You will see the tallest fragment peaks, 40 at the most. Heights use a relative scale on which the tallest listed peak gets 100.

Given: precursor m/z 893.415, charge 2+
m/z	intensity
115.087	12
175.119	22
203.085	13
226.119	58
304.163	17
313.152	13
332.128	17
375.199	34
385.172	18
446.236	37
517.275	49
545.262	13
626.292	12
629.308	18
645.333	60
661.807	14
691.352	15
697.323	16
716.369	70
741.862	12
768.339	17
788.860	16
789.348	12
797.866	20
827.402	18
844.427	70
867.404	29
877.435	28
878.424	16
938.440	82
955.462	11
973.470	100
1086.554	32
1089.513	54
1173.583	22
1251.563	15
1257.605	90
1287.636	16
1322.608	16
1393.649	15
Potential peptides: {"[Carbamyl]-PSEAANSLEQAQAAAER": 0.90}
PTMs: carbamylation on the N-terminus
Monoisotopic mass: 1784.8289 Da
Matched intensity: 49%
Bond coverage: 12 of 16
Protein's organism: Homo sapiens
Measured neutral mass: 1784.815 Da
Fragment assignments: 973.47 y9, 844.43 y8, 716.37 y7, 645.33 y6, 517.28 y5, 446.24 y4, 375.20 y3, 1086.55 y10, 1173.58 y11, 175.12 y1, 827.40 y8-NH3, 304.16 y2, 1322.61 b13-H2O, 1287.64 y12, 1251.56 b12-H2O, 955.46 y9-H2O

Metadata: Sample origin: Homo sapiens. Fragmentation was carried out by HCD.